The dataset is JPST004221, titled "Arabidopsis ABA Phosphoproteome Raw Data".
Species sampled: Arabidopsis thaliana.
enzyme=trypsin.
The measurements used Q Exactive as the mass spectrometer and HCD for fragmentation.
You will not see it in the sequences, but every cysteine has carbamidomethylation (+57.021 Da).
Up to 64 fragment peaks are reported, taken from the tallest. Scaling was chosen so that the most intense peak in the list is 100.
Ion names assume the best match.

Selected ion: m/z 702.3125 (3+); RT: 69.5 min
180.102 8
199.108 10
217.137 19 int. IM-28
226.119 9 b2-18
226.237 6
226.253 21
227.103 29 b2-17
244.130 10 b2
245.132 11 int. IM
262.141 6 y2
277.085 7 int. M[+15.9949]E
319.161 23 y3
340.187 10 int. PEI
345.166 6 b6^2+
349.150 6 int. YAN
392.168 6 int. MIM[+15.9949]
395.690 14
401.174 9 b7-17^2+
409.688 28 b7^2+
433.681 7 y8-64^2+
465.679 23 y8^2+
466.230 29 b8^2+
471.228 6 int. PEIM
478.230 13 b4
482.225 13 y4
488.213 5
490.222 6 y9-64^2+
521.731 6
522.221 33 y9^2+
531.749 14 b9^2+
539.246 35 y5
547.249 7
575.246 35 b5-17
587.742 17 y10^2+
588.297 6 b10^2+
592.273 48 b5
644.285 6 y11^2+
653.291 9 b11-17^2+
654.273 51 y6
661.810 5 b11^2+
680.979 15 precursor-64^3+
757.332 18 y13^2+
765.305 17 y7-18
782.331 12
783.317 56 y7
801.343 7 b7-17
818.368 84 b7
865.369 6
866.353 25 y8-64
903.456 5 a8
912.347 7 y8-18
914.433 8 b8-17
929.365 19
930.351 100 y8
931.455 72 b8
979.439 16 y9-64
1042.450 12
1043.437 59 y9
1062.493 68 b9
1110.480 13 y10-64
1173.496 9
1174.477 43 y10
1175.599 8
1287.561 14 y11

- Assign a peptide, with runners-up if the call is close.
  DKYANPEIMIM[+15.9949]EN[+0.9840]GYGDK - almost certain, 98%

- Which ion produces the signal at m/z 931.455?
  The ion observed at m/z 931.455 is b8. It represents the first 8 residues (DKYANPEI), charge 1+.